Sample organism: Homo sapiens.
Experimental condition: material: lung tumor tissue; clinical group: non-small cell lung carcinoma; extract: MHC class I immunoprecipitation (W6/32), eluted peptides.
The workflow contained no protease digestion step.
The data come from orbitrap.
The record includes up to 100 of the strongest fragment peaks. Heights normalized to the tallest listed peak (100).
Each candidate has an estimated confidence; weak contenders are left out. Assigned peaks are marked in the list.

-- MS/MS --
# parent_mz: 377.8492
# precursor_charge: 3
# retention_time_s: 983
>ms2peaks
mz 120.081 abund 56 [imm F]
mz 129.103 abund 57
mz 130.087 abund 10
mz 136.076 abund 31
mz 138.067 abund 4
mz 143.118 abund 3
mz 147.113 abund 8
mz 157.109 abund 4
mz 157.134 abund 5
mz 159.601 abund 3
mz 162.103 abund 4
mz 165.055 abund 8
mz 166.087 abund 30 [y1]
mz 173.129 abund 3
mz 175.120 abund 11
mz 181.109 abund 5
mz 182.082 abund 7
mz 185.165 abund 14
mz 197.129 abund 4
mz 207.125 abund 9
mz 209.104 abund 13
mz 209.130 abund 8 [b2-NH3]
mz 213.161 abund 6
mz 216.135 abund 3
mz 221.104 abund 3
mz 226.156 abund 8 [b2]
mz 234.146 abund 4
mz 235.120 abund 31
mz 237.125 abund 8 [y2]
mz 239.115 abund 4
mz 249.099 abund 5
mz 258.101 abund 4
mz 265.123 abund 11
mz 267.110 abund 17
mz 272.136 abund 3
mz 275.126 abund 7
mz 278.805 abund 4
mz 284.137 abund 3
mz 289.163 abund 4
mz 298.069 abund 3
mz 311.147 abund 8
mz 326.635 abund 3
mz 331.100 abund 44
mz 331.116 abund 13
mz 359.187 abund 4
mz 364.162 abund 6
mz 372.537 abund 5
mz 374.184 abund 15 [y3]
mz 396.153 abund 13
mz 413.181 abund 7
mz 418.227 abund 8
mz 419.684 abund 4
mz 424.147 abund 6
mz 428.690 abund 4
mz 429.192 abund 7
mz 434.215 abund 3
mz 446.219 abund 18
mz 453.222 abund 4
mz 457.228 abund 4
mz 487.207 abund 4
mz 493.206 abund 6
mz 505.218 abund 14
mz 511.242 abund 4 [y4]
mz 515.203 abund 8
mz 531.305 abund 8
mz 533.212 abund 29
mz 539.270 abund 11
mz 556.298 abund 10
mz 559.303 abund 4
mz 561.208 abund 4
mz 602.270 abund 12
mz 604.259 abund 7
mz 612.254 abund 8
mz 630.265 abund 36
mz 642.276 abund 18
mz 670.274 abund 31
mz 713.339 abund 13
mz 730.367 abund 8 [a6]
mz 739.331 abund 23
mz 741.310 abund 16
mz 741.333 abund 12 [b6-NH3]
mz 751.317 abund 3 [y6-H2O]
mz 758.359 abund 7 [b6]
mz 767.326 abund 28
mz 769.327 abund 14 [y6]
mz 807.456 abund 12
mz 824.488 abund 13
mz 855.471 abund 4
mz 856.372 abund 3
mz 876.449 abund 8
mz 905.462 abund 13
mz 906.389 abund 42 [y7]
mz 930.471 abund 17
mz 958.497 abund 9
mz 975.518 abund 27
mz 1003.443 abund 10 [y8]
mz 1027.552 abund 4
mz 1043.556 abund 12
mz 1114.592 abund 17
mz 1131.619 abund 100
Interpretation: KPHEEHHAF - secure, 99%
Elemental formula: C51H70N16O14; Theoretical neutral mass: 1130.5257 Da; Bond coverage: 7 of 8; Protein: Eukaryotic translation initiation factor 4E type 3 (EIF4E3, Q8N5X7); Location: 209-217; Species: Homo sapiens; Measured neutral mass: 1130.526 Da